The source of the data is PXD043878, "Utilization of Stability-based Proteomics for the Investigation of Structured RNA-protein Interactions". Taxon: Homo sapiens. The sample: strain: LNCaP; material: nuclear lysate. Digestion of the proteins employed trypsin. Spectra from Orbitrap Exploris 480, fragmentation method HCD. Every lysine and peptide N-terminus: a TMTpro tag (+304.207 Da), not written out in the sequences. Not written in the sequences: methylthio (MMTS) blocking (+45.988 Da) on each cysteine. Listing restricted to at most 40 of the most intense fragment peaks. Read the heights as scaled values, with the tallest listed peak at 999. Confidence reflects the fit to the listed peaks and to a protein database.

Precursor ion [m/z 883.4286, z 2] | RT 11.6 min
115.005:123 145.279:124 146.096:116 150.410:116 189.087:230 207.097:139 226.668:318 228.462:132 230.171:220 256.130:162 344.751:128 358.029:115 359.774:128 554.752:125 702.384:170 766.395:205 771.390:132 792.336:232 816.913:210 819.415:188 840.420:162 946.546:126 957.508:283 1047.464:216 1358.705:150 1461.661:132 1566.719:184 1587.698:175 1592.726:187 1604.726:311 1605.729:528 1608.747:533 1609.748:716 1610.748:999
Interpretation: GNSRPGTPSAEGGSTS
Estimated confidence: highly likely
Competing matches: nothing close
Molecular formula: C64[13C]7H117N21[15N]2O29
Theoretical neutral mass: 1764.8563 Da
Precursor neutral mass: 1764.843 Da
Specificity: one end was not made by the enzyme
Stretches of unproven order: G1-R4, P5-T7, P8-E11, G12-S14, T15-S16
Labelled peaks: 189.087 -> y2-H2O | 207.097 -> y2 | 702.384 -> b4-NH3 | 771.390 -> b14-H2O(2+) | 792.336 -> y9 | 957.508 -> b7-NH3 | 1047.464 -> y12 | 1358.705 -> b11